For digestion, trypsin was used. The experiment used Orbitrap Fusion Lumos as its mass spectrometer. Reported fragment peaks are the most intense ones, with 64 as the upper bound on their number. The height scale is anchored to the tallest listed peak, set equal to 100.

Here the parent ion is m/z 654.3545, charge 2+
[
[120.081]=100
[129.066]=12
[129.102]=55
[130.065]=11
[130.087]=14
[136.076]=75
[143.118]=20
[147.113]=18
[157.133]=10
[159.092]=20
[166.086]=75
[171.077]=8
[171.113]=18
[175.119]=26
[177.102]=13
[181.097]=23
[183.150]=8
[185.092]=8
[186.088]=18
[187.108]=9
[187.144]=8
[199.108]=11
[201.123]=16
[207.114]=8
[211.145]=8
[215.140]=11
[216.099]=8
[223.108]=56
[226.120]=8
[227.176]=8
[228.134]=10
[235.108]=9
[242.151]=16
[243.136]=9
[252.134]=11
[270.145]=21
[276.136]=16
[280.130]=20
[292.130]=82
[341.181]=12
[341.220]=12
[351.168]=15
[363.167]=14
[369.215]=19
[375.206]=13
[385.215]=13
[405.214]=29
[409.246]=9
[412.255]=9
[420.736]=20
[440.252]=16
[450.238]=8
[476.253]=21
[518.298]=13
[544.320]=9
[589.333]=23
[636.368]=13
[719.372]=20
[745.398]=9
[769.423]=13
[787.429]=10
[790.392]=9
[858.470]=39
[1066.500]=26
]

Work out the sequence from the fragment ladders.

At charge 2+, a precursor m/z of 654.3545 gives a neutral mass of 1306.694 Da.

The y ladder begins at 19.018 (water plus a proton) and is read from the C-terminus:
y1 166.086: +147.068 = F
y2 223.108: +57.022 = G
y3 280.130: +57.022 = G
y4 351.168: +71.038 = A
y5 450.238: +99.070 = V
y? 719.372: +269.134 = residues not identified by this step
Whole peptide (MH+) minus the last y ion: 588.33 = residues not identified by this step

Starting from a proton (1.007), the b series reads from the N-terminus:
b2 292.130: +291.123 = a gap (could be Q + Y, in either order)
b3 405.214: +113.084 = L/I
b4 518.298: +113.084 = L/I
b5 589.333: +71.035 = A
b7 787.429: +198.096 = a gap (could be P + T, in either order)
b8 858.470: +71.041 = A

The steps fix [291.123]LLA[198.096]AVAGGF, where a mass stands for residues that they leave open. L = Leu or Ile.

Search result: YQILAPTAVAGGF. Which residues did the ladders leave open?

291.123 Da is YQ, whose residues add up to 291.122.
198.096 Da is PT, whose residues add up to 198.100.
Its calculated mass is 1306.692 Da, and the precursor gives 1306.694.

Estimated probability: 0.99
Explained peaks:
Imm-F	120.081
int(AG)	129.066
Imm-Y	136.076
int(AV-CO)	143.118
y1	166.086
int(AV)	171.113
int(PT-H2O)	181.097
int(AGG)	186.088
int(PT)	199.108
y2	223.108
int(IL)	227.176
int(VAG)	228.134
int(QI)	242.151
int(APT-H2O)	252.134
int(APT)	270.145
y3	280.130
b2	292.130
int(APTA)	341.181
y4	351.168
int(PTAV)	369.215
b3	405.214
int(PTAVA)	440.252
y5	450.238
b4	518.298
b5	589.333
y8	719.372
b7-H2O	769.423
b7	787.429
b8	858.470